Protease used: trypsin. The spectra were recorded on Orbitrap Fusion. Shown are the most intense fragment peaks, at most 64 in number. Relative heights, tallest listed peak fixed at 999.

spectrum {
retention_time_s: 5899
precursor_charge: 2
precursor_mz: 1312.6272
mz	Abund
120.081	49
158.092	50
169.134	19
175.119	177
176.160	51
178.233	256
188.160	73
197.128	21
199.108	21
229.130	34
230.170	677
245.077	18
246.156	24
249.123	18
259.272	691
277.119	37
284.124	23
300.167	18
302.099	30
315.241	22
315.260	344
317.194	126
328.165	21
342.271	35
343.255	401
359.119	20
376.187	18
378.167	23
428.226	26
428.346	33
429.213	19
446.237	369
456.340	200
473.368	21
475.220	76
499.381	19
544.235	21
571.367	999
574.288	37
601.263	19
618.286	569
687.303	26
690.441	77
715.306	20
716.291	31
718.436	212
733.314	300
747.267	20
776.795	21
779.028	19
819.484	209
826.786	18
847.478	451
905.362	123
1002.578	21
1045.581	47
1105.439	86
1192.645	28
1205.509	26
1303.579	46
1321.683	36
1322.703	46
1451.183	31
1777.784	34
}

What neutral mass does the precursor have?
The m/z less the proton mass (1.00728), all multiplied by 2, is 2623.240 Da.

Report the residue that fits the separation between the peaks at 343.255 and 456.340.
That is a gap of 113.085, so it matches leucine or isoleucine (L/I) (residue mass 113.084).

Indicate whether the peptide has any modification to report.
Yes. What should be reported: a TMT 6/10/11-plex tag on the N-terminus.

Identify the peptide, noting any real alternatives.
(tmt)-ILDFEPTFEVVAEGDDGDEAAR (confidence 0.99)

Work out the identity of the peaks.
175.119 = y1, 246.156 = y2, 317.194 = y3, 446.237 = y4, 618.286 = y6, 733.314 = y7, 905.362 = y9, 1105.439 = y11, 1303.579 = y13, 1777.784 = y17, 343.255 = b1, 456.340 = b2, 571.367 = b3, 718.436 = b4, 847.478 = b5, 1045.581 = b7, 1192.645 = b8, 1321.683 = b9, 158.092 = y1-17, 229.130 = y2-17, 300.167 = y3-17, 428.226 = y4-18, 429.213 = y4-17, 544.235 = y5-17, 601.263 = y6-17, 715.306 = y7-18, 716.291 = y7-17, 315.260 = a1, 428.346 = a2, 690.441 = a4, 819.484 = a5, 199.108 = int(PT), 245.077 = int(DE), 249.123 = int(TF), 277.119 = int(FE), 302.099 = int(EGD), 376.187 = int(LDF), 378.167 = int(TFE), 475.220 = int(FEPT), 574.288 = int(PTFEV), 120.081 = immonium F, 230.170 = tag ion

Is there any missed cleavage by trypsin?
No site was missed.

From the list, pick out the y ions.
y1, y2, y3, y4, y6, y7, y9, y11, y13 and y17.

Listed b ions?
b1, b2, b3, b4, b5, b7, b8 and b9.

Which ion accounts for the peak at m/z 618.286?
It is y6 at m/z 618.286: the last 6 residues (GDEAAR), charge 1+.